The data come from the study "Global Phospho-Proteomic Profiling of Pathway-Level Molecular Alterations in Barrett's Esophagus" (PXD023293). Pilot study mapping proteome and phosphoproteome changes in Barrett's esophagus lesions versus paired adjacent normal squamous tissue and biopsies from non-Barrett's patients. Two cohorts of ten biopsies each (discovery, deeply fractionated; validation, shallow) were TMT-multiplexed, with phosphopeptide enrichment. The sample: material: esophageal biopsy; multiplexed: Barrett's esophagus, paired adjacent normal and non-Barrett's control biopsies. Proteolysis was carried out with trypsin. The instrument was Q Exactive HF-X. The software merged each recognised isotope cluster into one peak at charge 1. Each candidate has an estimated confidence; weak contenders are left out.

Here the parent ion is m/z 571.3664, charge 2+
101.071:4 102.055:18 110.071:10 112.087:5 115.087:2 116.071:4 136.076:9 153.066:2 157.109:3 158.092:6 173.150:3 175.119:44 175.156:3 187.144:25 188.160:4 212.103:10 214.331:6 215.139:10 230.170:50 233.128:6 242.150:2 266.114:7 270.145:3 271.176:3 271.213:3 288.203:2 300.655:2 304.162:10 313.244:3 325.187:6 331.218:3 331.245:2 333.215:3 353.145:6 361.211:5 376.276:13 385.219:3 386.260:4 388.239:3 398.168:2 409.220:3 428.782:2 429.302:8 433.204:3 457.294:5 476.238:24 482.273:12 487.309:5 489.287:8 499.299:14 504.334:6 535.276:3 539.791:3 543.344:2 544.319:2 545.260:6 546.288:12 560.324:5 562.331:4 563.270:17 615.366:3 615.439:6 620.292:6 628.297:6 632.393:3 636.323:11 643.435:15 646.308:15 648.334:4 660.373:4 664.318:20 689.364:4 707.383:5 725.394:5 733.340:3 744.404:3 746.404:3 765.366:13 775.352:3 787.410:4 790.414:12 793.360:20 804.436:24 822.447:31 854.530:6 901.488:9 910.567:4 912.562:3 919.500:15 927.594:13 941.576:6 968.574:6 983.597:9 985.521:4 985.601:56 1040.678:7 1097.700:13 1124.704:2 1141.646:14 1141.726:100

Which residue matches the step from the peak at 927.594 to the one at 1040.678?
Measured gap 113.084 versus residue mass 113.084: a match to leucine or isoleucine (L/I).

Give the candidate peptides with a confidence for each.
  TLAK(tmt)PNIR - 0.99

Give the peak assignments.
[(112.087, "immonium R-17"), (157.109, "y1-18"), (158.092, "y1-17"), (175.119, "y1"), (187.144, "a2"), (215.139, "b2"), (230.170, "intact tag"), (271.176, "y2-17"), (288.203, "y2"), (385.219, "y3-17"), (428.782, "y5^2+"), (482.273, "y4-17"), (499.299, "y4"), (615.439, "a4"), (643.435, "b4"), (854.530, "b6"), (910.567, "y6-17"), (927.594, "y6"), (1040.678, "y7"), (1141.726, "precursor")]

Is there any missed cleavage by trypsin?
No, none.